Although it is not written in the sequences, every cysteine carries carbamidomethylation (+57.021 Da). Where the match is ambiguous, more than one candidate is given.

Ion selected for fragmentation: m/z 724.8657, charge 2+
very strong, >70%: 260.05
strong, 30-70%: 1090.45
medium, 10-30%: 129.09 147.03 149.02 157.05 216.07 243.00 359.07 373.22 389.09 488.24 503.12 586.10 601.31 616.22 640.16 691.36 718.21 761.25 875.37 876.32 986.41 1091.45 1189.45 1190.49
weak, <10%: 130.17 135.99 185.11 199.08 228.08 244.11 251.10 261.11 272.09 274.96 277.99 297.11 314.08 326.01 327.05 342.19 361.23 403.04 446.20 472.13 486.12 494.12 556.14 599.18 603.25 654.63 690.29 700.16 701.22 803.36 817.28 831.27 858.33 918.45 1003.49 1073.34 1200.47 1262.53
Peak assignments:
- 147.03: y1
- 373.22: y3
- 488.24: y4
- 601.31: y5
- 761.25: y6
- 875.37: y7
- 1003.49: y8
- 1090.45: y9
- 359.07: b3
- 446.20: b4
- 129.09: y1-H2O
- 858.33: y7-NH3
- 986.41: y8-NH3
- 243.00: b2-NH3
- 342.19: b3-NH3
- 556.14: b5-H2O
- 831.27: b7-NH3
- 260.05: b2 or y2
- 1189.45: b10 or y10
- 876.32: y7 M+1
- 1091.45: y9 M+1
Interpretation: MQVSQNCLDLIK - 99%
Molecular formula: C60H105N17O20S2 | Calculated monoisotopic mass: 1447.7163 Da | Precursor error: +0.4 ppm | Backbone bonds with an ion: 8 of 11 | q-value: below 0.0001 | Protein match: Lysozyme (Tery_4178, Q10X40) | Order not shown by the fragments: M1-V3

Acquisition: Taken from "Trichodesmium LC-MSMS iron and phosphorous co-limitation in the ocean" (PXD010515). The analysed material came from Trichodesmium erythraeum IMS101. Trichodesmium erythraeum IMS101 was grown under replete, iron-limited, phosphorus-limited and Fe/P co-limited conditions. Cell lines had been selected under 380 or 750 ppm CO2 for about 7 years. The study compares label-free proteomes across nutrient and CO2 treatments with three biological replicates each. The protease here was trypsin. Instrument for these spectra: Orbitrap Fusion. The fragment scans are low resolution (about ±0.5 m/z).